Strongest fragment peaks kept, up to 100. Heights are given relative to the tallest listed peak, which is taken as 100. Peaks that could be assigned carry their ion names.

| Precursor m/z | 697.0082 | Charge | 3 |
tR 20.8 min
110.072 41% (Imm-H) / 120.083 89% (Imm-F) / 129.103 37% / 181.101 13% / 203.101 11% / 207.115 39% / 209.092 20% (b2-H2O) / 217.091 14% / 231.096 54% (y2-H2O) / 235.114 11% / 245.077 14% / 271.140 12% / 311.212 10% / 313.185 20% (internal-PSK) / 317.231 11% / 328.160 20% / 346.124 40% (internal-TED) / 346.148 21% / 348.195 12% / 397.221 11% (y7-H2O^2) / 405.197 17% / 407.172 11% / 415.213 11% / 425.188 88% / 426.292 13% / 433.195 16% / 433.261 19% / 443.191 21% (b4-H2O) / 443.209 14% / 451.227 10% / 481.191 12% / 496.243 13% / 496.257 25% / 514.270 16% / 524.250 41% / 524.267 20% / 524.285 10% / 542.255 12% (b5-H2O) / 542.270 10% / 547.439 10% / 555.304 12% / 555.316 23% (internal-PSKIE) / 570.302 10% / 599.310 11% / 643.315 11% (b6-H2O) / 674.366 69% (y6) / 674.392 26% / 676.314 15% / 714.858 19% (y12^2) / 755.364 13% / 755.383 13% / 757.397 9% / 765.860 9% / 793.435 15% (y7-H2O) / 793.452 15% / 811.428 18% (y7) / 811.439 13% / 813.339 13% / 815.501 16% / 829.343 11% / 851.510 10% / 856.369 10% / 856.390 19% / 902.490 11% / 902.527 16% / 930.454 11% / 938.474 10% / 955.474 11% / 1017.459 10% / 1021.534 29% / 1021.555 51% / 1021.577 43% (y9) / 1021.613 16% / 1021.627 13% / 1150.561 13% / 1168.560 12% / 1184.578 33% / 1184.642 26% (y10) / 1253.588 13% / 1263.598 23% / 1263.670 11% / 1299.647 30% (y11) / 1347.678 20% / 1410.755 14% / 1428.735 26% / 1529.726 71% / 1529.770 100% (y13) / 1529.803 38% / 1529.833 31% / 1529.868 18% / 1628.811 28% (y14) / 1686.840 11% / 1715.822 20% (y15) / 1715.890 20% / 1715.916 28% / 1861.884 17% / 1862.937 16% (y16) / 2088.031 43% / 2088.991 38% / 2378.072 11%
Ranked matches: {"EPFSVTEDYPLHPSKIET": "confident"}
Modified residues: none
Chemical formula: C95H141N21O32
Monoisotopic mass: 2088.0052 Da
Precursor error: -1.1 ppm
Matched intensity: 33%
Bond coverage: 10 of 17
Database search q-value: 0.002
Protein: Calsyntenin-1 (CLSTN1, O94985)
Location: 480-497
Measured neutral mass: 2088.003 Da
Residues whose order the peaks leave open: E1-P2, P10-L11, P13-T18

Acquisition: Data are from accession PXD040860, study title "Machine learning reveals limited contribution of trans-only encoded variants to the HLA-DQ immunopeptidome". Organism(s): Homo sapiens. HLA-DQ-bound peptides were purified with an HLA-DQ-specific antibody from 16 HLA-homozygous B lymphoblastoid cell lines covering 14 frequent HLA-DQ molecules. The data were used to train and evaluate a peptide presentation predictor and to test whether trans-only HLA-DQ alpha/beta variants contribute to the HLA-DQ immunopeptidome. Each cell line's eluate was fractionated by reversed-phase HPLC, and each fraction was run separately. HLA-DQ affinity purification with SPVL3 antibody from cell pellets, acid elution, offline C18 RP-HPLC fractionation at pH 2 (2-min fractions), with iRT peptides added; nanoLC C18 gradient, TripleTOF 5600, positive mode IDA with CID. The experiment did not involve protease digestion of the sample. Spectra from TripleTOF 5600.